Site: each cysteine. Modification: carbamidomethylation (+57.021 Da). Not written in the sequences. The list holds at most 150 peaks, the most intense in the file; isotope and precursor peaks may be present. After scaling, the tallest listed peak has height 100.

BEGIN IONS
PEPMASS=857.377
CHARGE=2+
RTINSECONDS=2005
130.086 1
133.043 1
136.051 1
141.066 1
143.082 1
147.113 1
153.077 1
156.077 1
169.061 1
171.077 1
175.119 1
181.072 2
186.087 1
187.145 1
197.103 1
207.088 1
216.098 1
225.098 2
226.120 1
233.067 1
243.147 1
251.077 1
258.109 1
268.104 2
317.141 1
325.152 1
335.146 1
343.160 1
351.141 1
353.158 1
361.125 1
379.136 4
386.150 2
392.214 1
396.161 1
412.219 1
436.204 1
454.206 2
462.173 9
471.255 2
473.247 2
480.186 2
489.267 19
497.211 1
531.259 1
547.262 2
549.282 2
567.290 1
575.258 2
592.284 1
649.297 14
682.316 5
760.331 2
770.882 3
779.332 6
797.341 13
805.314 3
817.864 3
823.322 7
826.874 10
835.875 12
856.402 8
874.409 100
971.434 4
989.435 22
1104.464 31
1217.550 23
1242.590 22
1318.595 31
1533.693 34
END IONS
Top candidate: (carb)-HSQTIDDPQCPSGTK
Confidence: fairly high, 90%
Bonds covered: 11 of 14
Protein: Collagen alpha-1(IV) chain (COL4A1, P02462)
Protein positions: 1451-1465
Order taken from the database: P8-Q9, S12-T14
Ion assignments: 874.409 y8, 1533.693 y14, 1104.464 y10, 1318.595 y12, 1217.550 y11, 989.435 y9, 489.267 y5, 649.297 y6, 823.322 b7-NH3, 379.136 b3-NH3, 971.434 y9-H2O, 471.255 y5-H2O, 480.186 b4-NH3, 760.331 y7-NH3, 268.104 b2, 181.072 b1, 386.150 internal-PQC, 497.211 b4, 392.214 y4, 153.077 a1, 592.284 b5-H2O, 343.160 internal-PSGT, 396.161 b3, 226.120 internal-PQ, 216.098 internal-SQ, 147.113 y1, 130.086 y1-NH3, 133.043 imm C(cam)

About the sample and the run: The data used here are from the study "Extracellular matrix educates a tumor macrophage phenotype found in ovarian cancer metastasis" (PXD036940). The sample under study is from Homo sapiens. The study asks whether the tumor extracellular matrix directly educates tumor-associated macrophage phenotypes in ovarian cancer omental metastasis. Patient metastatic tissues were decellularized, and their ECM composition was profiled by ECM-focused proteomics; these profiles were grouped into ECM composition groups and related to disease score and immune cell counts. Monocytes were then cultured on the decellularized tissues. Sample conditions: clinical group: ovarian cancer metastasis; extract: ECM enrichment, urea solubilization, trypsin digest. Enzymatic digestion was performed using trypsin. Recorded on Q Exactive.